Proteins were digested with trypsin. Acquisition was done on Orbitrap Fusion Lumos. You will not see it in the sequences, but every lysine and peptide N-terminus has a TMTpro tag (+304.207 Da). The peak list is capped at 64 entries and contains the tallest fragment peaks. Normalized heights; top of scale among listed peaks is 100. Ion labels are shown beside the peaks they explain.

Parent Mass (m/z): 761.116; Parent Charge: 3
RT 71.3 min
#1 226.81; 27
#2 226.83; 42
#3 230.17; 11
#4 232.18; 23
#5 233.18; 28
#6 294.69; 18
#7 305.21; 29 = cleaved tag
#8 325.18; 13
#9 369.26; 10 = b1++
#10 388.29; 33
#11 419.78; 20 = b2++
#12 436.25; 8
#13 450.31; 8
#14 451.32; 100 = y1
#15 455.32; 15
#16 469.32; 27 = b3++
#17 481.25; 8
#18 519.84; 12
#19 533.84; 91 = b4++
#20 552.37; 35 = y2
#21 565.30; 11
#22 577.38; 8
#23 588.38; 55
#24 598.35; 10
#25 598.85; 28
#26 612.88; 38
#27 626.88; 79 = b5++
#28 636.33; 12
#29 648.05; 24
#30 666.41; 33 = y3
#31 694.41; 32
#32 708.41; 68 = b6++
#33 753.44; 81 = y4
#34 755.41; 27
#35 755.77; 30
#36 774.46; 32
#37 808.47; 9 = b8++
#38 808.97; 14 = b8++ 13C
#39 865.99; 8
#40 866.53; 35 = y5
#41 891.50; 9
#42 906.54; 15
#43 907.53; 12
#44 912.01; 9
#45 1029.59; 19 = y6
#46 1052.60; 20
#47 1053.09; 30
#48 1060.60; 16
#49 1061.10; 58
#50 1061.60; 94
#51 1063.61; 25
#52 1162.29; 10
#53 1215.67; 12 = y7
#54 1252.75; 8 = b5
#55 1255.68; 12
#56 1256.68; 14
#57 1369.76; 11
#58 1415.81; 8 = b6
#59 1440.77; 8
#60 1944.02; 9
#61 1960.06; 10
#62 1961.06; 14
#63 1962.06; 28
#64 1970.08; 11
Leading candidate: KTVEWYLSNTK
Confidence in the match: 0.99
Calculated monoisotopic mass: 2280.3300 Da
Bond coverage: 10 of 10
Measured neutral mass: 2280.326 Da
Stretches of unproven order: none